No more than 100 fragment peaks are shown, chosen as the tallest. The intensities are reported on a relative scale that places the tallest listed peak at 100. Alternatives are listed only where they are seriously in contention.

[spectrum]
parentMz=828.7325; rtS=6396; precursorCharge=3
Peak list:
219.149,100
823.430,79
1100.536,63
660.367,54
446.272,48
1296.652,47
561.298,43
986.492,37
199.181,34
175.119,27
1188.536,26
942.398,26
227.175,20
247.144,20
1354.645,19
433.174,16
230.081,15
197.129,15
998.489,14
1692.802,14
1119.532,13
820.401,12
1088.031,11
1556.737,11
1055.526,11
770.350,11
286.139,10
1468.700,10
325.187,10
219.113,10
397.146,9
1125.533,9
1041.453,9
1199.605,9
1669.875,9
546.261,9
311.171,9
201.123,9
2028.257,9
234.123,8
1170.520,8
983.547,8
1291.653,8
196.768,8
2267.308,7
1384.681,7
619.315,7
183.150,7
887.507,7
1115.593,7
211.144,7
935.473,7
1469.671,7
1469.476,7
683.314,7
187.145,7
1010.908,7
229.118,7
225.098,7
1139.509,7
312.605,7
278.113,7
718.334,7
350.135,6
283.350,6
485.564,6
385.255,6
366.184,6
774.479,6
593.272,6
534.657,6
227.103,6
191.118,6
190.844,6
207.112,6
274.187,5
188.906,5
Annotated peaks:
175.119	y1 +R
274.187	y2 +V
446.272	y4 +TA
561.298	y5 +D
660.367	y6 +V
823.430	y7 +Y
986.492	y8 +Y
1100.536	y9 +N
1199.605	y10 +V
1296.652	y11 +P
1468.700	y13 +GD
1692.802	y15 +HS
1119.532	y20++
247.144	b2 +FV
1188.536	b11
1170.520	b11-H2O
219.149	a2
197.129	int PV
225.098	int HS
278.113	int NY
286.139	int DGL
311.171	int PVN
397.146	int HSGD
433.174	int DGLM[Oxidation]
Candidate: FVDGLM[Oxidation]IHSGDPVNYYVDTAVR
Estimated confidence: almost certain, 99%
Modifications: oxidation on M6
Calculated monoisotopic mass: 2483.1791 Da
Mass error: -1.4 ppm
Intensity explained: 58%
Cleavages seen: 13 of 21
Protein: DNA-(apurinic or apyrimidinic site) lyase (rps3, A0A8C4E1Y0)
Location: 153-174
Organism: Dicentrarchus labrax
Neutral mass: 2483.176 Da

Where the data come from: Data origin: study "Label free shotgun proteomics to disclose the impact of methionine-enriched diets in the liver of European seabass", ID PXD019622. The sample was obtained from Dicentrarchus labrax. Experimental condition: material: liver; time: 85 days of feeding. Digestion of the proteins employed trypsin. Instrument | Q Exactive.